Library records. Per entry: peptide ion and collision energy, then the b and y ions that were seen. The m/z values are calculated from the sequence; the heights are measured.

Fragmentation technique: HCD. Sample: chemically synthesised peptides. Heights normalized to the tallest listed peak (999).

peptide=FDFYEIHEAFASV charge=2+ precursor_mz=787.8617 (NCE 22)
118.086; 79 "y1"
205.118; 999 "y2"
263.103; 203 "b2"
276.155; 234 "y3"
410.171; 171 "b3"
423.224; 119 "y4"
494.261; 14 "y5"
541.235; 9 "b8^2+"
573.234; 34 "b4"
576.753; 83 "b9^2+"
583.280; 6 "y10^2+"
623.304; 13 "y6"
650.288; 197 "b10^2+"
656.814; 72 "y11^2+"
685.806; 298 "b11^2+"
702.277; 71 "b5"
714.328; 7 "y12^2+"
729.322; 318 "b12^2+"
760.362; 109 "y7"
815.361; 40 "b6"
873.446; 67 "y8"
952.420; 31 "b7"
1002.489; 96 "y9"
1081.463; 42 "b8"
1152.500; 250 "b9"
1165.552; 103 "y10"
1299.568; 302 "b10"
1312.621; 67 "y11"
1370.605; 458 "b11"
1427.648; 16 "y12"
1457.637; 43 "b12"

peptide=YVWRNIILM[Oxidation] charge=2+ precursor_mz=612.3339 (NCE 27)
166.053; 916 "y1"
263.139; 115 "b2"
279.137; 999 "y2"
360.185; 7 "b5^2+"
392.221; 90 "y3"
416.727; 95 "b6^2+"
449.218; 3 "b3"
473.269; 45 "b7^2+"
481.268; 16 "y7^2+"
505.305; 6 "y4"
529.811; 11 "b8^2+"
530.802; 9 "y8^2+"
605.319; 36 "b4"
619.348; 6 "y5"
719.362; 55 "b5"
775.449; 47 "y6"
832.446; 302 "b6"
945.531; 814 "b7"
961.529; 347 "y7"
1058.615; 429 "b8"
1060.597; 87 "y8"

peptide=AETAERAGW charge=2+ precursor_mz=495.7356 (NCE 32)
201.087; 361 "b2"
205.097; 83 "y1"
262.119; 63 "y2"
302.135; 61 "b3"
333.156; 12 "y3"
345.172; 19 "y6^2+"
395.696; 26 "y7^2+"
489.257; 112 "y4"
618.299; 345 "y5"
658.315; 31 "b6"
689.337; 424 "y6"
729.353; 16 "b7"
786.374; 45 "b8"
790.384; 999 "y7"
919.427; 34 "y8"

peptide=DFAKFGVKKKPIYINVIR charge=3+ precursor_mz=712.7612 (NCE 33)
175.119; 500 "y1"
263.103; 259 "b2"
288.203; 49 "y2"
334.140; 99 "b3"
387.271; 41 "y3"
494.303; 120 "y8^2+"
501.314; 113 "y4"
558.350; 72 "y9^2+"
575.343; 207 "b10^2+"
609.303; 98 "b5"
614.398; 137 "y5"
666.325; 81 "b6"
764.490; 139 "y13^2+"
765.393; 69 "b7"
777.462; 479 "y6"
838.025; 284 "y14^2+"
890.546; 136 "y7"
902.072; 72 "y15^2+"
937.591; 142 "y16^2+"
987.599; 999 "y8"
1115.693; 124 "y9"
1149.678; 86 "b10"

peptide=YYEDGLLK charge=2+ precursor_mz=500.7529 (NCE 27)
147.113; 270 "y1"
260.197; 112 "y2"
327.134; 197 "b2"
419.221; 64 "y7^2+"
430.302; 88 "y4"
545.329; 174 "y5"
674.372; 999 "y6"
837.435; 539 "y7"

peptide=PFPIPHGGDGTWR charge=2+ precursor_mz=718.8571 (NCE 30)
175.119; 40 "y1"
245.128; 462 "b2"
342.181; 250 "b3"
443.202; 91 "y8^2+"
455.265; 128 "b4"
491.728; 738 "y9^2+"
519.267; 153 "y4"
548.270; 29 "y10^2+"
552.318; 6 "b5"
596.797; 330 "y11^2+"
670.331; 112 "y12^2+"
689.377; 6 "b6"
691.316; 30 "y6"
748.337; 143 "y7"
885.396; 75 "y8"
918.447; 8 "b9"
982.449; 999 "y9"
1095.533; 55 "y10"
1192.586; 265 "y11"
1339.654; 7 "y12"

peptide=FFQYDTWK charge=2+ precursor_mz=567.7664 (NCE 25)
147.113; 53 "y1"
295.144; 421 "b2"
333.192; 66 "y2"
420.698; 84 "y6^2+"
423.203; 138 "b3"
434.240; 107 "y3"
494.232; 171 "y7^2+"
549.267; 121 "y4"
586.266; 10 "b4"
701.293; 10 "b5"
712.330; 517 "y5"
802.341; 8 "b6"
840.389; 999 "y6"
987.457; 216 "y7"

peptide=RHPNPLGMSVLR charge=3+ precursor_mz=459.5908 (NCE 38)
147.587; 22 "b2^2+"
175.119; 537 "y1"
253.135; 810 "b4^2+"
288.203; 74 "y2"
294.167; 413 "b2"
301.662; 178 "b5^2+"
387.271; 43 "y3"
474.303; 171 "y4"
505.263; 999 "b4"
542.303; 23 "y10^2+"
545.285; 30 "b10^2+"
605.344; 112 "y5"
662.365; 970 "y6"
772.421; 42 "b7"
775.449; 174 "y7"
872.502; 183 "y8"

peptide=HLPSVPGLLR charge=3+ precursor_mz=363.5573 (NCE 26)
175.119; 131 "y1"
251.150; 996 "b2"
278.184; 999 "y5^2+"
288.203; 62 "y2"
401.287; 119 "y3"
435.235; 383 "b4"
458.309; 839 "y4"
534.303; 115 "b5"
555.361; 918 "y5"

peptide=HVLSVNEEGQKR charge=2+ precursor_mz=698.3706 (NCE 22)
175.119; 170 "y1"
237.135; 851 "b2"
350.219; 85 "b3"
488.294; 97 "y4"
580.307; 185 "y10^2+"
629.841; 149 "y11^2+"
860.422; 242 "y7"
1046.522; 231 "y9"
1159.607; 999 "y10"
1221.622; 113 "b11"

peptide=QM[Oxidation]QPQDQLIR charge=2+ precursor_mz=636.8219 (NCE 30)
175.119; 150 "y1"
276.101; 251 "b2"
288.203; 88 "y2"
401.287; 77 "y3"
404.160; 68 "b3"
435.246; 296 "y7^2+"
499.275; 16 "y8^2+"
501.213; 6 "b4"
529.346; 182 "y4"
572.793; 16 "y9^2+"
644.373; 151 "y5"
744.298; 6 "b6"
772.431; 73 "y6"
869.484; 999 "y7"
997.543; 250 "y8"
1144.578; 11 "y9"

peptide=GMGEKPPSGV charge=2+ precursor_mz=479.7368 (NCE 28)
118.086; 54 "y1"
175.108; 110 "y2"
189.069; 268 "b2"
246.091; 58 "b3"
262.140; 14 "y3"
349.171; 3 "b7^2+"
359.193; 31 "y4"
375.133; 26 "b4"
385.706; 6 "y8^2+"
392.687; 4 "b8^2+"
451.226; 20 "y9^2+"
456.245; 718 "y5"
503.228; 11 "b5"
584.340; 220 "y6"
600.281; 20 "b6"
697.334; 5 "b7"
713.383; 57 "y7"
770.404; 999 "y8"
784.366; 56 "b8"
841.387; 53 "b9"

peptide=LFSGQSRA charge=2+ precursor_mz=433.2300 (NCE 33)
246.156; 18 "y2"
261.160; 64 "b2"
333.188; 61 "y3"
376.688; 4 "y7^2+"
461.247; 55 "y4"
518.268; 232 "y5"
605.300; 999 "y6"
752.369; 286 "y7"